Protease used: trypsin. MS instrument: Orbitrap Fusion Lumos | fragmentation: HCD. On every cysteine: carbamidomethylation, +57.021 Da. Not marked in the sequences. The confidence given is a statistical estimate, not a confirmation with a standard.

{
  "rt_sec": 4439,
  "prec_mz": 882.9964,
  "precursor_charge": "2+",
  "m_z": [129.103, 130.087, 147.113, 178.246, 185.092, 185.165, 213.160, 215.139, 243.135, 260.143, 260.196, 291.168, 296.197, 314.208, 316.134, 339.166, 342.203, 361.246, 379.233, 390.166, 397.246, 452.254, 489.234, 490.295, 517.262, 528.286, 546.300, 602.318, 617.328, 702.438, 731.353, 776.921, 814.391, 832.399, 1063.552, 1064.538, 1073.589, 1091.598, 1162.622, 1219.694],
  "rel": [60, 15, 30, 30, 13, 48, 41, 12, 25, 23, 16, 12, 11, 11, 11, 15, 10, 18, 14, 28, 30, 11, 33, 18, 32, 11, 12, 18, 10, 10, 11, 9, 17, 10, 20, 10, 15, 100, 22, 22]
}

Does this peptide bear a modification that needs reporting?
No reportable modification.

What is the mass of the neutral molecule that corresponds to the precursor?
From (m/z − 1.00728) × 2 we get 1763.978 Da.

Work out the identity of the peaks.
y1+ +K 147.113, y2+ +I 260.196, y3+ +T 361.246, y6+ +VIE 702.438, y9+ +PYE 1091.598, y10+ +K 1219.694, y13++ +TTM 776.921, b2+ +VL 213.160, b3+ +T 314.208, b5+ +TM 546.300, b9+ 1063.552, b10+ +V 1162.622, y1-H2O+ 129.103, y1-NH3+ 130.087, y9-H2O+ 1073.589, b3-H2O+ 296.197, b4-H2O+ 397.246, b5-H2O+ 528.286, a2+ 185.165, int. LT 215.139, int. IE 243.135, int. MK 260.143, int. EVI 342.203, int. PYE 390.166, int. PYEV 489.234, int. PYEVI 602.318

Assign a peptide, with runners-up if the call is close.
VLTTMKPYEVIETIK
Confidence in the match: confident

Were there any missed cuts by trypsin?
Missed cleavages: none.

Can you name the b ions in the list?
b2, b3, b5, b9 and b10.

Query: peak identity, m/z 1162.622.
Identity of m/z 1162.622: b10+ - the first 10 residues (VLTTMKPYEV), charge 1+.